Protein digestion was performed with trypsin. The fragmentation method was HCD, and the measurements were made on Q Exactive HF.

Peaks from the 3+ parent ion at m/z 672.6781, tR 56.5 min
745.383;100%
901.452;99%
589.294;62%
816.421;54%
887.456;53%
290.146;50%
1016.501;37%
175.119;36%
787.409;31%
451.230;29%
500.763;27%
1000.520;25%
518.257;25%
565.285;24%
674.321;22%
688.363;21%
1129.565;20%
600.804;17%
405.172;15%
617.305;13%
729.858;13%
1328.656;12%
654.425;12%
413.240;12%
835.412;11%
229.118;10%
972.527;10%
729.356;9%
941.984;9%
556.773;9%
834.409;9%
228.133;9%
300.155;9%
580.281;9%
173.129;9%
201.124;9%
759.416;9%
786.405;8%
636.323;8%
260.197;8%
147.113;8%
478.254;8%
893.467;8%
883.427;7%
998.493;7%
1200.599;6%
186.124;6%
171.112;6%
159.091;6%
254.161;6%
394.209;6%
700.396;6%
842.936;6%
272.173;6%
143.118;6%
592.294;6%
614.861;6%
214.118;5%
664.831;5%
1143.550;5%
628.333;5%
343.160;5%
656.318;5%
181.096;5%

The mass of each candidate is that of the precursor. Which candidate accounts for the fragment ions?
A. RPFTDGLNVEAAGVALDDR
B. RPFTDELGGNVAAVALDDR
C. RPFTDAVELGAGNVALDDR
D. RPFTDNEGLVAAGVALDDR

Chosen: A (RPFTDGLNVEAAGVALDDR).

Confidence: secure
Labelled peaks: 143.118: int GL-CO, 171.112: int GL, 175.119: y1+, 186.124: int NV-CO, 201.124: int VE-CO, 214.118: int NV, 228.133: int LN, 229.118: int VE, 254.161: b2+, 290.146: y2+, 300.155: int VEA, 343.160: int NVE, 394.209: b7++, 405.172: y3+, 451.230: b8++, 500.763: b9++, 518.257: y4+, 556.773: b10-NH3++, 565.285: b10++, 589.294: y5+, 592.294: b11-NH3++, 600.804: b11++, 617.305: b5+, 636.323: b12++, 656.318: b6-H2O+, 664.831: b13++, 674.321: b6+, 688.363: y6+, 745.383: y7+, 759.416: a7+, 787.409: b7+, 816.421: y8+, 887.456: y9+, 901.452: b8+, 972.527: a9+, 998.493: y10-H2O+, 1000.520: b9+, 1016.501: y10+, 1129.565: b10+, 1200.599: b11+, 1328.656: b13+